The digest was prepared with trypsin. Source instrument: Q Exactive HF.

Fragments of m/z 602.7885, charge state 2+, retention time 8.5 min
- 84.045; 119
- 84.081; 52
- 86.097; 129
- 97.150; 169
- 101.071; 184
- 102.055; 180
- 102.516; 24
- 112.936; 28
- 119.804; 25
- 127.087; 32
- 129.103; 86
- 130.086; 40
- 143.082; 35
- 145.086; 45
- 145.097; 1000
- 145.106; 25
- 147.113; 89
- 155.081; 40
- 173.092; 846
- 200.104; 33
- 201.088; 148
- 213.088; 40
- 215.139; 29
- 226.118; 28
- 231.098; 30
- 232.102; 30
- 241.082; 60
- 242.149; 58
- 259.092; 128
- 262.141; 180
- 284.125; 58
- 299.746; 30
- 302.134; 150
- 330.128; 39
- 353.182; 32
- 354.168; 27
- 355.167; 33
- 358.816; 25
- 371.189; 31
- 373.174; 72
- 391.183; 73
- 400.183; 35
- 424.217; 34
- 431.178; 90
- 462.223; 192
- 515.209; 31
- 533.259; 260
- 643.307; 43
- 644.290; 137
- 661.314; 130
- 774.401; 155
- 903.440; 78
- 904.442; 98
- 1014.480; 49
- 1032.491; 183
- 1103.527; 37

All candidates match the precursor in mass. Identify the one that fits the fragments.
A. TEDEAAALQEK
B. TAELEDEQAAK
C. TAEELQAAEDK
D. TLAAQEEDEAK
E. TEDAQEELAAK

Answer: C, TAEELQAAEDK. Totals of matched b and y ions: 3 for A, 7 for B, 13 for C, 4 for D and 3 for E.

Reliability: firm
Matched peaks: 84.045: imm E-H2O; 84.081: imm K-NH3; 86.097: imm L/I; 101.071: imm Q; 102.055: imm E; 129.103: y1-H2O+; 130.086: y1-NH3+; 143.082: int AA; 145.097: a2+; 147.113: y1+; 155.081: b2-H2O+; 173.092: b2+; 200.104: int QA; 201.088: int AE; 231.098: int EE-CO; 241.082: int EE-H2O; 242.149: int LQ; 259.092: int EE; 262.141: y2+; 284.125: b3-H2O+; 302.134: b3+; 330.128: int AEE; 373.174: y3-H2O+; 391.183: y3+; 400.183: int QAAE; 431.178: b4+; 462.223: y4+; 533.259: y5+; 643.307: y6-H2O+; 644.290: y6-NH3+; 661.314: y6+; 774.401: y7+; 903.440: y8+; 1014.480: y9-H2O+; 1032.491: y9+; 1103.527: y10+